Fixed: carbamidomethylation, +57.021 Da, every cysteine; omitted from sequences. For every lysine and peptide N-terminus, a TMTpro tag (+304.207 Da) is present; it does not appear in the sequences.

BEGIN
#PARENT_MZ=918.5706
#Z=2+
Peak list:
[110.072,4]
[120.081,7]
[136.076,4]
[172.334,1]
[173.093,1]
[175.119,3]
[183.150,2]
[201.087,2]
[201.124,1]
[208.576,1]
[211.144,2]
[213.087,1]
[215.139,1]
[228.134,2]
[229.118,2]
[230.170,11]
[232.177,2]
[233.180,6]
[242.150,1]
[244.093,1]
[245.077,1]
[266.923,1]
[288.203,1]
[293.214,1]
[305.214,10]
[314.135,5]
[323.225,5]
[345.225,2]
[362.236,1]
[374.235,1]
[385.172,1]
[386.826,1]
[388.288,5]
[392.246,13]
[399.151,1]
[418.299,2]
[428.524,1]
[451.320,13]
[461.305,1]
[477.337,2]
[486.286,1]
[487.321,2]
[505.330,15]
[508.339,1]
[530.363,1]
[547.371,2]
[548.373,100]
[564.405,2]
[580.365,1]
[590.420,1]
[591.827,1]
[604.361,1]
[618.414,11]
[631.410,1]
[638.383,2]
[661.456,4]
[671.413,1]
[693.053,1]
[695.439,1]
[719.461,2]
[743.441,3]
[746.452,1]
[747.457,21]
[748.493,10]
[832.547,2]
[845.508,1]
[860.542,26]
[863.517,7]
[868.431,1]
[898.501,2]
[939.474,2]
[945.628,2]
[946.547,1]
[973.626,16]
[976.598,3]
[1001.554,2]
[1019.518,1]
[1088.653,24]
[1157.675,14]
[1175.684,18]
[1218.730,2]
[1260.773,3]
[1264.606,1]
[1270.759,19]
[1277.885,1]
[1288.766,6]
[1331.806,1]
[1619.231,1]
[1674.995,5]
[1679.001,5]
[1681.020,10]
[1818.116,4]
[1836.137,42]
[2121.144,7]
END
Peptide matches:
* SILELIDSIPK - secure, 99%
Monoisotopic mass: 1835.1265 Da
Explained intensity: 73%
Cleavages seen: 10 of 10
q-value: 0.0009
From protein: Vacuolar protein sorting-associated protein 13A isoform X1 (VPS13A, A0A9F2R6T9)
Species: Python bivittatus
Measured neutral mass: 1835.127 Da
Residues the ladder does not order: none
Explained peaks: 183.150 = internal IP-CO, 201.124 = internal SI, 211.144 = internal IP, 229.118 = internal ID, 305.214 = whole tag, 392.246 = b1+, 451.320 = y1+, 477.337 = a2+, 487.321 = b2-H2O+, 505.330 = b2+, 530.363 = y2-H2O+, 548.373 = y2+, 590.420 = a3+, 618.414 = b3+, 661.456 = y3+, 719.461 = a4+, 747.457 = b4+, 748.493 = y4+, 832.547 = a5+, 845.508 = y5-H2O+, 860.542 = b5+, 863.517 = y5+, 945.628 = a6+, 973.626 = b6+, 976.598 = y6+, 1088.653 = b7+, 1157.675 = b8-H2O+, 1175.684 = b8+, 1218.730 = y8+, 1260.773 = a9+, 1270.759 = b9-H2O+, 1288.766 = b9+, 1331.806 = y9+, 1836.137 = prec+

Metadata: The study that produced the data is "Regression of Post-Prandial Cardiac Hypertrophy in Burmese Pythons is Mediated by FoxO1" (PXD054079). organism=Python bivittatus. Recorded for this sample: material: heart ventricle tissue; mixed: pooled feeding timepoints (TMT multiplex). Digestion of the proteins employed trypsin. Measured on Q Exactive HF-X. Processing: isotope clusters collapsed and converted to charge 1; other peaks left as measured.